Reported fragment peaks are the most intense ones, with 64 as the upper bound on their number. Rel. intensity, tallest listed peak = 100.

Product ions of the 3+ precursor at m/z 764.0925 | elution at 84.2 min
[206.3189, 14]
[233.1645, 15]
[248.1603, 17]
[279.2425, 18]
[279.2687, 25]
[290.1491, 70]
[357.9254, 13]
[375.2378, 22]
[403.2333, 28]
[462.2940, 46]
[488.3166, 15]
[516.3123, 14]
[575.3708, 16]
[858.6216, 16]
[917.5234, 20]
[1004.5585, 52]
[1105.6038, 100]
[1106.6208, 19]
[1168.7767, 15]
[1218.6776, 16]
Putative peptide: AAFILADAGLEITSDNLLTITK
Probability correct: 90%
Lower-ranked matches: -
Molecular formula: C103H172N24O34
Calculated monoisotopic mass: 2289.2468 Da
Precursor error: +3.9 ppm
Matched intensity: 73%
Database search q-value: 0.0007
Taxon: Saccharomyces cerevisiae
Cleavage: one end was not made by the enzyme
What each peak is:
[206.3189, 14] (none)
[233.1645, 15] (none)
[248.1603, 17] (y2+)
[279.2425, 18] (none)
[279.2687, 25] (none)
[290.1491, 70] (b3+)
[357.9254, 13] (none)
[375.2378, 22] (a4+)
[403.2333, 28] (b4+)
[462.2940, 46] (y4+)
[488.3166, 15] (none)
[516.3123, 14] (b5+)
[575.3708, 16] (y5+)
[858.6216, 16] (none)
[917.5234, 20] (y8+)
[1004.5585, 52] (y9+)
[1105.6038, 100] (y10+)
[1106.6208, 19] (none)
[1168.7767, 15] (none)
[1218.6776, 16] (y11+)

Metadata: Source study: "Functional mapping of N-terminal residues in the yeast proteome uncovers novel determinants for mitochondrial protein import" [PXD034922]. Source organism: Saccharomyces cerevisiae. Conditions of this sample: strain: BY4741; material: cells; genotype: ARD1-protein A tagged; treatment: bait Ard1p (NatA); extract: IgG affinity purification of translating ribosomes (sel-TRAP). Digestion of the proteins employed trypsin. Measured on Q Exactive (HCD).